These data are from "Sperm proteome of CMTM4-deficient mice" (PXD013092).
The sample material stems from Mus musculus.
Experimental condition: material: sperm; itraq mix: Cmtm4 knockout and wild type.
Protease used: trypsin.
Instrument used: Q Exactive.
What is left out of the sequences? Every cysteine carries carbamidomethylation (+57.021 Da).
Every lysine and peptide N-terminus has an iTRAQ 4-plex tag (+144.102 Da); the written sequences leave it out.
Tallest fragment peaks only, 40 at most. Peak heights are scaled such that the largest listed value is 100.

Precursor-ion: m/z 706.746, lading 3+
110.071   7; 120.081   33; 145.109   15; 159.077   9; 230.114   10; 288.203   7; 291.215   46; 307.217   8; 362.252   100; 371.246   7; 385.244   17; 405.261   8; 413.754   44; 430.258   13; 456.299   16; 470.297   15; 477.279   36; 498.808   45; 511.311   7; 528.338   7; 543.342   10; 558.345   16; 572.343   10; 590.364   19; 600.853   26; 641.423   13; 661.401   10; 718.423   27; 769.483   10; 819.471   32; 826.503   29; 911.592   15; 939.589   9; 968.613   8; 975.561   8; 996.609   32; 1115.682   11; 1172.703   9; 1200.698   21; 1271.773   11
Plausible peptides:
1. RQVLQGLGFGVTGALDAK	very high
Mods: only the fixed ones
Calculated monoisotopic mass: 2117.2201 Da
Matched intensity: 85%
Taxon: Mus musculus
Precursor neutral mass: 2117.216 Da
Order not shown by the fragments: R1-V3
Fragment assignments:
110.071   7 none; 120.081   33 immonium F; 145.109   15 cleaved tag; 159.077   9 internal TG; 230.114   10 internal TGA; 288.203   7 none; 291.215   46 y1; 307.217   8 none; 362.252   100 y2; 371.246   7 none; 385.244   17 b5^2+; 405.261   8 none; 413.754   44 b6^2+; 430.258   13 none; 456.299   16 none; 470.297   15 b7^2+; 477.279   36 y3; 498.808   45 b8^2+; 511.311   7 b3-NH3; 528.338   7 b3; 543.342   10 none; 558.345   16 none; 572.343   10 b9^2+; 590.364   19 y4; 600.853   26 b10^2+; 641.423   13 b4; 661.401   10 y5; 718.423   27 y6; 769.483   10 b5; 819.471   32 y7; 826.503   29 b6; 911.592   15 a7; 939.589   9 b7; 968.613   8 a8; 975.561   8 y9; 996.609   32 b8; 1115.682   11 none; 1172.703   9 a10; 1200.698   21 b10; 1271.773   11 none